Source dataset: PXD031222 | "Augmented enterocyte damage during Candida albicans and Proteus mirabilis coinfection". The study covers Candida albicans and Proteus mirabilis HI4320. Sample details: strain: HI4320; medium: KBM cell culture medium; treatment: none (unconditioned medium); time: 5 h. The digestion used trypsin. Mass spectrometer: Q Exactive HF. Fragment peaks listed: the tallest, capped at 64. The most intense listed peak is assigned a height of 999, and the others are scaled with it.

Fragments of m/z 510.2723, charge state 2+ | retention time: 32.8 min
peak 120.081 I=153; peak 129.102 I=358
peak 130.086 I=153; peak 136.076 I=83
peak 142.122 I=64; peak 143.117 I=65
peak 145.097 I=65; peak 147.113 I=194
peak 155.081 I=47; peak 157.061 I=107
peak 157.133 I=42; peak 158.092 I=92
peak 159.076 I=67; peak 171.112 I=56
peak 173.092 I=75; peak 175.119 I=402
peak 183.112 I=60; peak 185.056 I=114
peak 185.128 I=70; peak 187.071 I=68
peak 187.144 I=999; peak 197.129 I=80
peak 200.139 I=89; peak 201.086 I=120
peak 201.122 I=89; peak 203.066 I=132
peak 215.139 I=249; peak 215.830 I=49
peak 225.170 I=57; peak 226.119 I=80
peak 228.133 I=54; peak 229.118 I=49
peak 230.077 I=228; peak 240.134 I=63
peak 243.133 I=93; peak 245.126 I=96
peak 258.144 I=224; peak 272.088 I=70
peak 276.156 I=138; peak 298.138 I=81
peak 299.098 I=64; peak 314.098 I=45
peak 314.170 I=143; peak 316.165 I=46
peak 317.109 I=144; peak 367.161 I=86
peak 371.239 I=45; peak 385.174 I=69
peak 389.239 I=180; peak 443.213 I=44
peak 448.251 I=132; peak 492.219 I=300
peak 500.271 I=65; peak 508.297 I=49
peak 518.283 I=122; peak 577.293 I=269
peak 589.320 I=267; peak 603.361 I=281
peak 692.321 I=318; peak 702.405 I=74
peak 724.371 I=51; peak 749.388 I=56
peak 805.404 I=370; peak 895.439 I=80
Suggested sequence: TLIDESVSR
Probability correct: 0.95
Next best: none close
PTMs: none | Formula: C42H74N12O17 | Error: +0.5 ppm | Intensity explained: 35% | Cleavages seen: 5 of 8 | Source protein: Methyl-accepting chemotaxis protein (PMI1665, B4EYQ0) | Location: 420-428 | Neutral mass: 1018.530 Da | Residues whose order the peaks leave open: T1-L2, S6-S8
Fragment matches: 158.092 [y1-NH3], 175.119 [y1], 187.144 [a2], 197.129 [b2-H2O], 215.139 [b2], 245.126 [y2-NH3], 448.251 [y4], 577.293 [y5], 692.321 [y6], 805.404 [y7]